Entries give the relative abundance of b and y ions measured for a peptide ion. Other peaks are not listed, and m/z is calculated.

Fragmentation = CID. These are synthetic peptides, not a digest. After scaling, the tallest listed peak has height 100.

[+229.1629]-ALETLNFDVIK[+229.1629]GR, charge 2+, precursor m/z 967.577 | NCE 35
1) (301.207,10%) [b1]
2) (414.291,15%) [b2]
3) (532.327,1%) [y7(2+)]
4) (543.334,33%) [b3]
5) (589.398,11%) [y3]
6) (644.382,20%) [b4]
7) (645.890,3%) [y9(2+)]
8) (696.414,9%) [y10(2+)]
9) (702.482,9%) [y4]
10) (757.466,18%) [b5]
11) (760.935,2%) [y11(2+)]
12) (801.551,100%) [y5]
13) (817.477,9%) [y12(2+)]
14) (852.011,6%) [b11(2+)]
15) (871.509,19%) [b6]
16) (880.522,14%) [b12(2+)]
17) (916.578,17%) [y6]
18) (1018.577,10%) [b7]
19) (1063.646,12%) [y7]
20) (1133.604,82%) [b8]
21) (1177.689,29%) [y8]
22) (1232.672,11%) [b9]
23) (1290.773,17%) [y9]
24) (1345.756,9%) [b10]
25) (1391.821,35%) [y10]
26) (1520.863,20%) [y11]
27) (1633.948,14%) [y12]
28) (1703.014,5%) [b11]
29) (1760.036,9%) [b12]

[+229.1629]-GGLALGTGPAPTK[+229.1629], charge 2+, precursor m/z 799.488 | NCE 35
1) (287.192,4%) [b1]
2) (344.213,10%) [b2]
3) (376.276,23%) [y1]
4) (457.297,30%) [b3]
5) (477.323,4%) [y2]
6) (528.334,70%) [b4]
7) (574.376,100%) [y3]
8) (641.418,59%) [b5]
9) (645.413,8%) [y4]
10) (698.440,39%) [b6]
11) (742.466,37%) [y5]
12) (856.509,31%) [b8]
13) (900.535,20%) [y7]
14) (953.562,3%) [b9]
15) (957.557,69%) [y8]
16) (1024.599,47%) [b10]
17) (1070.641,31%) [y9]
18) (1141.678,19%) [y10]
19) (1222.699,7%) [b12]
20) (1254.762,2%) [y11]
21) (1311.783,3%) [y12]

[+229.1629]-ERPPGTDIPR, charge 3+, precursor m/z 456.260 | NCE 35
1) (175.119,5%) [y1]
2) (258.161,3%) [b2(2+)]
3) (272.172,3%) [y2]
4) (359.213,1%) [b1]
5) (378.206,2%) [y7(2+)]
6) (383.724,1%) [b5(2+)]
7) (385.256,31%) [y3]
8) (426.732,6%) [y8(2+)]
9) (434.248,2%) [b6(2+)]
10) (491.761,100%) [b7(2+)]
11) (500.283,3%) [y4]
12) (504.783,1%) [y9(2+)]
13) (515.314,2%) [b2]
14) (548.303,9%) [b8(2+)]
15) (596.830,4%) [b9(2+)]
16) (601.330,2%) [y5]
17) (658.352,2%) [y6]
18) (755.405,2%) [y7]
19) (852.457,2%) [y8]

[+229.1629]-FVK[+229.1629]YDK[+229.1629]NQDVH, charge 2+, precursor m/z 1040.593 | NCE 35
1) (791.982,1%) [b7(2+)]
2) (833.565,3%) [b3]
3) (852.478,1%) [y10(2+)]
4) (856.011,2%) [b8(2+)]
5) (913.524,100%) [b9(2+)]
6) (963.059,33%) [b10(2+)]
7) (969.531,19%) [y6]
8) (996.628,3%) [b4]
9) (1084.558,1%) [y7]
10) (1111.655,20%) [b5]
11) (1247.622,2%) [y8]
12) (1604.880,1%) [y9]
13) (1925.110,2%) [b10]

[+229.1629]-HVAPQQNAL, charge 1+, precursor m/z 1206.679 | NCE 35
1) (367.229,22%) [b1]
2) (445.241,3%) [y4]
3) (466.298,52%) [b2]
4) (537.335,100%) [b3]
5) (573.299,1%) [y5]
6) (634.387,2%) [b4]
7) (670.352,41%) [y6]
8) (741.389,35%) [y7]
9) (762.446,19%) [b5]
10) (840.457,9%) [y8]
11) (890.505,34%) [b6]
12) (1004.547,51%) [b7]
13) (1075.585,68%) [b8]

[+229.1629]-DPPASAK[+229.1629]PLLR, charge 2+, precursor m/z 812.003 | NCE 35
1) (345.197,9%) [b1]
2) (498.340,1%) [y4]
3) (542.856,1%) [y8(2+)]
4) (591.382,6%) [y9(2+)]
5) (610.340,1%) [b4]
6) (639.908,100%) [y10(2+)]
7) (724.948,1%) [b10(2+)]
8) (1013.667,1%) [y7]
9) (1181.757,1%) [y9]
10) (1278.810,15%) [y10]

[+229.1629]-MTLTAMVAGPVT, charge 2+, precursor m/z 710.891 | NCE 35
1) (316.187,18%) [y3]
2) (373.208,32%) [y4]
3) (444.245,45%) [y5]
4) (543.314,16%) [y6]
5) (575.342,5%) [b3]
6) (674.354,9%) [y7]
7) (676.390,5%) [b4]
8) (745.391,2%) [y8]
9) (747.427,5%) [b5]
10) (846.439,2%) [y9]
11) (878.468,20%) [b6]
12) (977.536,100%) [b7]
13) (1048.573,84%) [b8]
14) (1105.595,73%) [b9]

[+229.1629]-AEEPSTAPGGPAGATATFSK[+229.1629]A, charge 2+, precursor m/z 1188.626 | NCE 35
1) (430.250,8%) [b2]
2) (534.345,3%) [y3]
3) (559.292,31%) [b3]
4) (577.324,1%) [y10(2+)]
5) (654.361,1%) [y12(2+)]
6) (656.345,2%) [b4]
7) (681.413,3%) [y4]
8) (682.872,2%) [y13(2+)]
9) (731.399,9%) [y14(2+)]
10) (743.377,4%) [b5]
11) (766.917,4%) [y15(2+)]
12) (782.461,10%) [y5]
13) (817.441,1%) [y16(2+)]
14) (844.425,17%) [b6]
15) (853.498,6%) [y6]
16) (909.483,9%) [y18(2+)]
17) (915.462,55%) [b7]
18) (954.546,9%) [y7]
19) (974.005,2%) [y19(2+)]
20) (1012.515,4%) [b8]
21) (1025.583,5%) [y8]
22) (1038.526,2%) [y20(2+)]
23) (1069.536,7%) [b9]
24) (1082.604,21%) [y9]
25) (1126.558,17%) [b10]
26) (1144.102,20%) [b20(2+)]
27) (1153.641,7%) [y10]
28) (1250.694,10%) [y11]
29) (1294.648,5%) [b12]
30) (1307.716,7%) [y12]
31) (1351.669,3%) [b13]
32) (1364.737,4%) [y13]
33) (1422.706,6%) [b14]
34) (1461.790,100%) [y14]
35) (1523.754,4%) [b15]
36) (1532.827,14%) [y15]
37) (1594.791,5%) [b16]
38) (1633.875,5%) [y16]
39) (1695.839,4%) [b17]
40) (1720.907,4%) [y17]
41) (1817.959,30%) [y18]
42) (1842.907,2%) [b18]
43) (1929.939,3%) [b19]
44) (1947.002,4%) [y19]

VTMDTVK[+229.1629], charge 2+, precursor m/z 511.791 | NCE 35
1) (201.123,6%) [b2]
2) (332.164,1%) [b3]
3) (376.276,100%) [y1]
4) (411.733,31%) [y5(2+)]
5) (447.191,21%) [b4]
6) (462.257,9%) [y6(2+)]
7) (475.344,45%) [y2]
8) (548.238,21%) [b5]
9) (576.392,24%) [y3]
10) (647.307,35%) [b6]
11) (691.419,24%) [y4]
12) (822.459,19%) [y5]